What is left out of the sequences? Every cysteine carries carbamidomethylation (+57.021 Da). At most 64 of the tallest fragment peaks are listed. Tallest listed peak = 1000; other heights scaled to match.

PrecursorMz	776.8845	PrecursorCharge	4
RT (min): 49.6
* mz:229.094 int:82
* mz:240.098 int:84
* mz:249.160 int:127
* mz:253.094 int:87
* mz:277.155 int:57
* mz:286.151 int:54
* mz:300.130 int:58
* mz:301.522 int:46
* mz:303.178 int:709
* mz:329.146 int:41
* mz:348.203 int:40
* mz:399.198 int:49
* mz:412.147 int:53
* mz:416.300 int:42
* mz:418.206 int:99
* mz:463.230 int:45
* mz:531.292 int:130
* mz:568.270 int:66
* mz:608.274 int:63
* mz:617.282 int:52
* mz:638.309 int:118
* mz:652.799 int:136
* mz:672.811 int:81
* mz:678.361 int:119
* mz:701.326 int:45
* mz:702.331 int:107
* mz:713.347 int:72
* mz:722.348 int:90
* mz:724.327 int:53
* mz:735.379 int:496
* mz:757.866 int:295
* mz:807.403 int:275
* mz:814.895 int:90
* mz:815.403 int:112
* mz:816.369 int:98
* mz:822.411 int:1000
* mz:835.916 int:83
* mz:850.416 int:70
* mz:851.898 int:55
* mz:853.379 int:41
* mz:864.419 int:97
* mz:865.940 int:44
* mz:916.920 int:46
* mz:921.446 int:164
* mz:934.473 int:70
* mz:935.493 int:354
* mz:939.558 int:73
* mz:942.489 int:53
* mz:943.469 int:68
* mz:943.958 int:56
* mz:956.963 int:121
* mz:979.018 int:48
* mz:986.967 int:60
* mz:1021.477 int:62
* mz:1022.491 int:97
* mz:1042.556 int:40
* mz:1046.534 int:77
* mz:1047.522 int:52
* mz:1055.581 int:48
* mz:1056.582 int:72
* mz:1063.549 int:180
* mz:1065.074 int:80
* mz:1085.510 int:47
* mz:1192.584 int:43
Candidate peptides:
1) LPHDGSIVDEHGSVAVGGNAEQISGFLDQR (prob. 0.99)
Modified residues: none; Chemical formula: C132H206N40O47; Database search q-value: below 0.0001; Observed mass: 3103.509 Da; Order taken from the database: L1-H3, G5-D9, E10-S13, Q29-R30
Peak assignments: y2 (303.178), y3 (418.206), y4 (531.292), y5 (678.361), y6 (735.379), y7 (822.411), y8 (935.493), y9 (1063.549), y10 (1192.584), b3 (348.203), b4 (463.230), b9 (934.473), b13²⁺ (672.811), b14²⁺ (722.348), b15²⁺ (757.866), b16²⁺ (807.403), b17²⁺ (835.916), b18²⁺ (864.419), b19²⁺ (921.446), b20²⁺ (956.963), b20³⁺ (638.309), b21²⁺ (1021.477), b22²⁺ (1085.510), y2-NH3 (286.151), y9-NH3 (1046.534), y19-H2O²⁺ (943.958), b14-H2O²⁺ (713.347), internal-GGN (229.094), internal-HD (253.094), internal-GGNA (300.130), internal-AEQ (329.146)

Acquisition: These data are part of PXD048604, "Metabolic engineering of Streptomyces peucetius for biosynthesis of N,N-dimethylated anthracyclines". Sample source (organism): Streptomyces peucetius subsp. caesius. The protease used was trypsin. Measured on Q Exactive HF (HCD).